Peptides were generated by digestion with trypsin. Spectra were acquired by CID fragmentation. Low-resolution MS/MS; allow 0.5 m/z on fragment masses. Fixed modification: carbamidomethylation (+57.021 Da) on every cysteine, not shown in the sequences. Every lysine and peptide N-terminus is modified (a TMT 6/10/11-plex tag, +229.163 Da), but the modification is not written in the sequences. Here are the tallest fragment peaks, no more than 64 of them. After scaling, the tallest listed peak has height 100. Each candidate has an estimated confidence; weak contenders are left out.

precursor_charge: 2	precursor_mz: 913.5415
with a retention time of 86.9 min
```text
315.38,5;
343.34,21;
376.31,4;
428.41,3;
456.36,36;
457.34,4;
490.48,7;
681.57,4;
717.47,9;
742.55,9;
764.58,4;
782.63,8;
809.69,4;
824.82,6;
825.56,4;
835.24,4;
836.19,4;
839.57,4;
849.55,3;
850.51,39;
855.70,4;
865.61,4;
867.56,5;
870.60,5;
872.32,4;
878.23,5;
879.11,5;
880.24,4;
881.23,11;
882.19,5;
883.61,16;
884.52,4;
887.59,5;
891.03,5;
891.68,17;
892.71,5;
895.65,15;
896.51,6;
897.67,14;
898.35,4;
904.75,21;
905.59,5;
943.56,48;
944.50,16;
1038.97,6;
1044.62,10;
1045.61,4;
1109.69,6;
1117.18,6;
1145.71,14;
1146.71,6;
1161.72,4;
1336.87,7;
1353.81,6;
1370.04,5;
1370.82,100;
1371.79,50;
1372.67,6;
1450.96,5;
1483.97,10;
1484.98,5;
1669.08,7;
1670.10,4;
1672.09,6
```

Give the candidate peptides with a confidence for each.
LLPQTTPENINK (0.99)

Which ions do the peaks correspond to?
1370.82 is y10, 1371.79 is y10 isotope, 943.56 is y6, 456.36 is b2, 343.34 is b1, 904.75 is p-H2O++, 883.61 is b6, 944.50 is y6 isotope, 1145.71 is y8, 1483.97 is y11, 1044.62 is y7, 717.47 is y4, 742.55 is y11++, 782.63 is b5, 490.48 is y2, 1336.87 is b10, 1109.69 is b8, 1353.81 is y10-NH3, 1146.71 is y8 isotope, 315.38 is a1, 1450.96 is b11, 1484.98 is y11 isotope, 884.52 is b6 isotope, 681.57 is b4, 855.70 is a6, 457.34 is b2 isotope, 865.61 is b6-H2O, 764.58 is b5-H2O, 1045.61 is y7 isotope, 376.31 is y1, 428.41 is a2

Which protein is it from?
[F-actin]-monooxygenase MICAL2 (MICAL2, O94851), residues 447 to 458.

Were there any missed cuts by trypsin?
The peptide contains none.

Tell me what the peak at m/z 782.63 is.
m/z 782.63 is b5: the first 5 residues (LLPQT), charge 1+.

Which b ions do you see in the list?
b1, b2, b4, b5, b6, b8, b10 and b11.